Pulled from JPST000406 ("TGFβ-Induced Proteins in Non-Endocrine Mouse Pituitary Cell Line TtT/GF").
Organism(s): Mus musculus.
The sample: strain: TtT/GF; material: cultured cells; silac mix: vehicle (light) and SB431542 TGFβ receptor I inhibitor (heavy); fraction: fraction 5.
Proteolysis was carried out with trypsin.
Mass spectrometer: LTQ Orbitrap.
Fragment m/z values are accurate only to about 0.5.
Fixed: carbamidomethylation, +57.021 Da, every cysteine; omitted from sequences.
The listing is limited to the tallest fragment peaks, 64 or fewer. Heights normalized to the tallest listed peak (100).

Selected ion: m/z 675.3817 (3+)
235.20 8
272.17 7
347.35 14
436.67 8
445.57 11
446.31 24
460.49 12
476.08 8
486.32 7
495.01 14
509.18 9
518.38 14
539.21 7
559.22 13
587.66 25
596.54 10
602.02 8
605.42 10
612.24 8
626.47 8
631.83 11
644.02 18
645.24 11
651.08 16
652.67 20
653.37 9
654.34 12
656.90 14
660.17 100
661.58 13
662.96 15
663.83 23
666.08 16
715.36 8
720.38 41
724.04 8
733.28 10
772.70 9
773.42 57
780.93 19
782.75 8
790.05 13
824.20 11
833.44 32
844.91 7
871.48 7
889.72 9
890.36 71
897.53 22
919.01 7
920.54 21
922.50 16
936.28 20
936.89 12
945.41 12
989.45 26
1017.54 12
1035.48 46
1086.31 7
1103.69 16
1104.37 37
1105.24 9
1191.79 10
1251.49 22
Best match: R[Label:13C(6)]VDVEDLGVDFLTIVGHK[Label:13C(6)] (prob. 99%)
Elemental formula: C78[13C]12H146N24O28
Mass error: +4.5 ppm
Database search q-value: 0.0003
From protein: Selenocysteine lyase (Scly, Q9JLI6)
Protein positions: 230-247
Organism: Mus musculus
Measured neutral mass: 2023.123 Da
Peak labels:
235.20 8 ?
272.17 7 y2-H2O
347.35 14 y3
436.67 8 ?
445.57 11 b8++
446.31 24 y4
460.49 12 ?
476.08 8 b4
486.32 7 b9-H2O++
495.01 14 ?
509.18 9 ?
518.38 14 y9++
539.21 7 ?
559.22 13 y5
587.66 25 ?
596.54 10 y11++
602.02 8 ?
605.42 10 b5
612.24 8 ?
626.47 8 b11++
631.83 11 ?
644.02 18 ?
645.24 11 ?
651.08 16 ?
652.67 20 y12++
653.37 9 ?
654.34 12 ?
656.90 14 ?
660.17 100 y6
661.58 13 ?
662.96 15 ?
663.83 23 ?
666.08 16 ?
715.36 8 ?
720.38 41 b6
724.04 8 ?
733.28 10 b13++
772.70 9 ?
773.42 57 y7
780.93 19 b14-H2O++
782.75 8 ?
790.05 13 b14++
824.20 11 ?
833.44 32 b7
844.91 7 ?
871.48 7 ?
889.72 9 ?
890.36 71 b8
897.53 22 ?
919.01 7 ?
920.54 21 y8
922.50 16 ?
936.28 20 b17++
936.89 12 ?
945.41 12 ?
989.45 26 b9
1017.54 12 ?
1035.48 46 y9
1086.31 7 ?
1103.69 16 ?
1104.37 37 b10
1105.24 9 b10 isotope
1191.79 10 y11
1251.49 22 b11